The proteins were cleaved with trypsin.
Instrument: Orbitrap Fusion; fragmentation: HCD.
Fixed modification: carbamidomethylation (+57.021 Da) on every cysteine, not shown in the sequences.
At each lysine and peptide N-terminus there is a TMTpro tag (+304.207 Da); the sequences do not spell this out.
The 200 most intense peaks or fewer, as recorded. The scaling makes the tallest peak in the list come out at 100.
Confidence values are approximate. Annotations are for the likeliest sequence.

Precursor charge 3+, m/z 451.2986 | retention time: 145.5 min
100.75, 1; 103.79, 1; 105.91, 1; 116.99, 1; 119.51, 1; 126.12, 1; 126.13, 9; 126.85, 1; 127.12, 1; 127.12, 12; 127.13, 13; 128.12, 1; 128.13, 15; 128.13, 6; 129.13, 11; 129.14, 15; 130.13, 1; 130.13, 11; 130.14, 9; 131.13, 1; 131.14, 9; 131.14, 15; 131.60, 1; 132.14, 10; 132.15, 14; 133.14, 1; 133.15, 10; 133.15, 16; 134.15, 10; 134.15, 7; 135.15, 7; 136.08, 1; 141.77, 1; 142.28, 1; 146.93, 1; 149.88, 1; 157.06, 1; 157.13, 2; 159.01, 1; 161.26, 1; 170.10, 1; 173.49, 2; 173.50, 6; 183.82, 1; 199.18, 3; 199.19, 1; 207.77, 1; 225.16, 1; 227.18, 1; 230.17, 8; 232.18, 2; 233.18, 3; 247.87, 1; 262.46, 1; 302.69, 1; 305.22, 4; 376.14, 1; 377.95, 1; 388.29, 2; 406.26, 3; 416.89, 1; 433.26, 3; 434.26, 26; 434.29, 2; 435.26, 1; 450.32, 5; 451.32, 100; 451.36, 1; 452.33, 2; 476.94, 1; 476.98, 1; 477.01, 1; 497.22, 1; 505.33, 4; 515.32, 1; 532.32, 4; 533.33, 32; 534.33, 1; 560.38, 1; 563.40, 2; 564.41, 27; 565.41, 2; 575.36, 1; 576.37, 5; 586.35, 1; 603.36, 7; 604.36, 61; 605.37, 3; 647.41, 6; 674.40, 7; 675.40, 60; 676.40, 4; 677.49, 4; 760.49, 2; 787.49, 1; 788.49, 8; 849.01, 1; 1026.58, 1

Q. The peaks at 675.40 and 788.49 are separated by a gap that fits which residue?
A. Gap 113.09: leucine or isoleucine (L/I), residue mass 113.08.

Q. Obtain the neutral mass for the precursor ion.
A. Neutral mass = 3 × (m/z − 1.00728) = 1350.874 Da.

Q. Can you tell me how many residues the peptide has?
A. Residues: 7.

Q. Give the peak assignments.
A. y2 at 564.41; y3 at 677.49; b1 at 434.26; b2 at 533.33; b3 at 604.36; b4 at 675.40; b5 at 788.49; y1-NH3 at 434.29; b2-H2O at 515.32; b3-H2O at 586.35; a1 at 406.26; a2 at 505.33; a3 at 576.37; a4 at 647.41; a5 at 760.49; int LL-CO at 199.18; int LL at 227.18; cleaved tag at 305.22; tag reporter at 126.12; tag reporter at 126.13; tag reporter at 127.12; tag reporter at 127.12; tag reporter at 127.13; tag reporter at 128.12; tag reporter at 128.13; tag reporter at 128.13; tag reporter at 129.13; tag reporter at 129.14; tag reporter at 130.13; tag reporter at 130.13; tag reporter at 130.14; tag reporter at 131.13; tag reporter at 131.14; tag reporter at 131.14; tag reporter at 132.14; tag reporter at 132.15; tag reporter at 133.14; tag reporter at 133.15; tag reporter at 133.15; tag reporter at 134.15; tag reporter at 134.15; tag reporter at 135.15; b1 isotope at 435.26; b2 isotope at 534.33; y2 isotope at 565.41; b3 isotope at 605.37; b4 isotope at 676.40

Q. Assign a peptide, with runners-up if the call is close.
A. EVAALLK
Conf.: good

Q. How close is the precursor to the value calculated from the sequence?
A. Against the calculated m/z of 451.2983, the error is +0.6 ppm.

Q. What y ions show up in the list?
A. y2 and y3.

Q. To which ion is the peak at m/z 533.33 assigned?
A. m/z 533.33 corresponds to b2, i.e. the first 2 residues (EV), charge 1+.

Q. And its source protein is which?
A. Fatty acid synthase (Fasn, P19096), residues 1802 to 1808; the same sequence is also encoded elsewhere (other genes: 1).